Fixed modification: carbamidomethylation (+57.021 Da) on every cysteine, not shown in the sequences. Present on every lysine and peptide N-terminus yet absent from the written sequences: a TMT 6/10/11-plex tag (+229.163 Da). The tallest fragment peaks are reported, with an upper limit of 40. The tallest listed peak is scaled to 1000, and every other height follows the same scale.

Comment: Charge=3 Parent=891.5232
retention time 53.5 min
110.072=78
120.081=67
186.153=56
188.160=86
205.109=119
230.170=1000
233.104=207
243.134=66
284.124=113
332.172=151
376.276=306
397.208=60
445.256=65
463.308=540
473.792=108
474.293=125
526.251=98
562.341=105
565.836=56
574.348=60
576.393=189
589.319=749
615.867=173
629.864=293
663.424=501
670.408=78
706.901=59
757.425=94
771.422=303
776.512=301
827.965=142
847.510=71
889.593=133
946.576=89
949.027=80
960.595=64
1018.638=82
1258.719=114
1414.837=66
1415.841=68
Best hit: PFDKPSQPGELEILSISK - 99%
Modifications: only the fixed ones | Formula: C114[13C]12H205N24[15N]3O35 | Error: +2.7 ppm | Share of listed intensity explained: 81% | Bond coverage: 14 of 17 | Source protein: Titin (Ttn, A2ASS6) | Location: 32216-32233 | Organism: Mus musculus | Measured neutral mass: 2671.548 Da | Cleavage: one end was not made by the enzyme | Residues the ladder does not order: P1-F2, P5-S6, P8-G9
Ion assignments:
110.072=78 = unassigned
120.081=67 = imm(F)
186.153=56 = unassigned
188.160=86 = unassigned
205.109=119 = unassigned
230.170=1000 = cleaved tag
233.104=207 = unassigned
243.134=66 = int(EL)
284.124=113 = int(PGE)
332.172=151 = unassigned
376.276=306 = y1
397.208=60 = int(PGEL)
445.256=65 = unassigned
463.308=540 = y2
473.792=108 = b4^2
474.293=125 = b2
526.251=98 = int(PGELE)
562.341=105 = unassigned
565.836=56 = b6^2
574.348=60 = unassigned
576.393=189 = y3
589.319=749 = b3
615.867=173 = unassigned
629.864=293 = b7^2
663.424=501 = y4
670.408=78 = int(KPSQ)
706.901=59 = b9^2
757.425=94 = unassigned
771.422=303 = b10^2
776.512=301 = y5
827.965=142 = b11^2
847.510=71 = unassigned
889.593=133 = y6
946.576=89 = b4
949.027=80 = b13^2
960.595=64 = unassigned
1018.638=82 = y7
1258.719=114 = b7
1414.837=66 = y11
1415.841=68 = y11+i

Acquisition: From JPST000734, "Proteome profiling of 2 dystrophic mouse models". Sample from Mus musculus. Sample details: strain: C57BL/6 background; material: tibialis anterior muscle; health: mixed: healthy and Duchenne muscular dystrophy models; time: 16 weeks of age; multiplexed genotypes: wild type, mdx, mdx52 (3 mice each); fraction: IEF fraction 62. Digestion was done with trypsin. The fragmentation method was HCD, and the measurements were made on Q Exactive.